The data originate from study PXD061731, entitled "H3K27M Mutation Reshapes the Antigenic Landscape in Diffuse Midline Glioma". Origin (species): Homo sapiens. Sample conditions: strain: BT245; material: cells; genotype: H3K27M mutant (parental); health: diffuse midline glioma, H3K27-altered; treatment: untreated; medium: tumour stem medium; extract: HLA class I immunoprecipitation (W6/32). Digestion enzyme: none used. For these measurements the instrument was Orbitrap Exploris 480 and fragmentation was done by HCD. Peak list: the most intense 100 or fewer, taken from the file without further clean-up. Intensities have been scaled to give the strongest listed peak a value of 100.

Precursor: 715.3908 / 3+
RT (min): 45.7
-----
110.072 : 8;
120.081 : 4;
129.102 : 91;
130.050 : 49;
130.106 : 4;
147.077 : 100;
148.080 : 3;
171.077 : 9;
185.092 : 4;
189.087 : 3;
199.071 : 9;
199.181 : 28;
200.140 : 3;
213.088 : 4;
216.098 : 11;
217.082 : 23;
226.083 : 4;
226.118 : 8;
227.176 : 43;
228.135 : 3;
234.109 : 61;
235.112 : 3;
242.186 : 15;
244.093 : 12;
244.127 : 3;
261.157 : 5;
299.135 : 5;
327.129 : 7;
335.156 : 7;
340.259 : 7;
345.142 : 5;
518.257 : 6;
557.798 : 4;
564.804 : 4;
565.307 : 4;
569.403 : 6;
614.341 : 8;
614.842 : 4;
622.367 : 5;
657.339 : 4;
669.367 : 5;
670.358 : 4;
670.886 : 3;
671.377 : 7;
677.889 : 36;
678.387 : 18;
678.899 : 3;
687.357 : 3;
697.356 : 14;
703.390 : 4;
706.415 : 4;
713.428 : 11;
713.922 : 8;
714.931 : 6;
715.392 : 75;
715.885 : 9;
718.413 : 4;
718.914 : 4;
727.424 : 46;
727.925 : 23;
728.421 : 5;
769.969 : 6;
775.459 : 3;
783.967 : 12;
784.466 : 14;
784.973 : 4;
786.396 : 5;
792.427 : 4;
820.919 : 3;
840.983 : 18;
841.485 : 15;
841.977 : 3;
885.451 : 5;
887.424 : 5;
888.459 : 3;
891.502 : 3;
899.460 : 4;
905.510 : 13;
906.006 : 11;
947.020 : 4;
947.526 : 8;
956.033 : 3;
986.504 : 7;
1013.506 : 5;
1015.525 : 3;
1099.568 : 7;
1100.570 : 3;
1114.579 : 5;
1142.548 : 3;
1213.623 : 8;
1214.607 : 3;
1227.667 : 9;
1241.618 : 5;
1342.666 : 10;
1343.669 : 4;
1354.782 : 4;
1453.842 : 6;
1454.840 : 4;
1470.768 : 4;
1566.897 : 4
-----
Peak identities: y1+ +Q (147.077) | y2+ +S (234.109) | y3+ +T (335.156) | b2+ +LL (227.176) | b3+ +I (340.259) | b5+ +KT (569.403) | b12+ (1354.782) | b12++ (677.889) | b13+ +V (1453.842) | b13++ (727.424) | b14++ +I (783.967) | b15++ +N (840.983) | b16++ +E (905.510) | b17++ +T (956.033) | y1-NH3+ (130.050) | y2-H2O+ (216.098) | y2-NH3+ (217.082) | b13-H2O++ (718.413) | b14-NH3++ (775.459) | b17-H2O++ (947.020) | b17-NH3++ (947.526) | a2+ (199.181) | precursor+++ (715.392) | internal TS-H2O (171.077) | internal TS (189.087) | internal QV-CO (200.140) | internal NE-H2O (226.083) | internal QV (228.135) | internal IK (242.186) | internal NE (244.093) | internal NET-H2O (327.129) | internal NET (345.142) | y1+ isotope (148.080) | y2+ isotope (235.112) | b12++ isotope (678.387) | b13-H2O++ isotope (718.914) | b13++ isotope (727.925) | b13++ 2nd isotope (728.421) | b14++ isotope (784.466) | b14++ 2nd isotope (784.973) | b15++ isotope (841.485) | b16++ isotope (906.006) | b13+ isotope (1454.840)
Shortlist:
1. LLIKTVETRDGQVINETSQ - 0.99
Mods: none | Mass error: +1.0 ppm | Cleavages seen: 10 of 18 | Protein match: Vimentin (VIM, P08670) | Species: Homo sapiens | Order not shown by the fragments: K4-T5, V6-Q12